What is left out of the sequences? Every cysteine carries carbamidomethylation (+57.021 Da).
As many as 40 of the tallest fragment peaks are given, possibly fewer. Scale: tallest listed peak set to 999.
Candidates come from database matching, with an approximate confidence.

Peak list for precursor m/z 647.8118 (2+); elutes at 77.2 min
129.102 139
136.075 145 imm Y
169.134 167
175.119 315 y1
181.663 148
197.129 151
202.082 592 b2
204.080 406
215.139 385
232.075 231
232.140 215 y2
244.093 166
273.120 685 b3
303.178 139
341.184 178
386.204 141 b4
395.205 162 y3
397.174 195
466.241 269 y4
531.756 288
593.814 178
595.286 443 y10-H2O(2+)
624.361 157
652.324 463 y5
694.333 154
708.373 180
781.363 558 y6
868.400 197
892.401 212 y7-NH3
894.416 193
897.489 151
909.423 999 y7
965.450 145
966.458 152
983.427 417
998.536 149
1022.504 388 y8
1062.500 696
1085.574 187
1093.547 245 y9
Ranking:
1. SNALQEWAYGR (confidence 0.99)
Mods: none; Chemical formula: C57H83N17O18; Precursor error: -0.9 ppm; Matched intensity: 51%; Bonds covered: 9 of 10; Source protein: Trans-acting enoyl reductase (Rv2953, P9WGV5); Position in protein: 261-271; Protein's organism: Mycobacterium tuberculosis; Observed mass: 1293.609 Da; Order taken from the database: S1-N2
Apparently also in the isolation window: CAPAAEWFGER/2 at m/z 647.29, with b2 232.08, y5 694.33, y7 894.42, y8 965.45, y9 1062.50

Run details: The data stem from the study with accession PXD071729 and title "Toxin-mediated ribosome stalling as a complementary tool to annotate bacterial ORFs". Derived from Mycobacterium tuberculosis H37Rv. Peptides were produced with trypsin as the protease. What were the spectra measured on? Orbitrap Eclipse.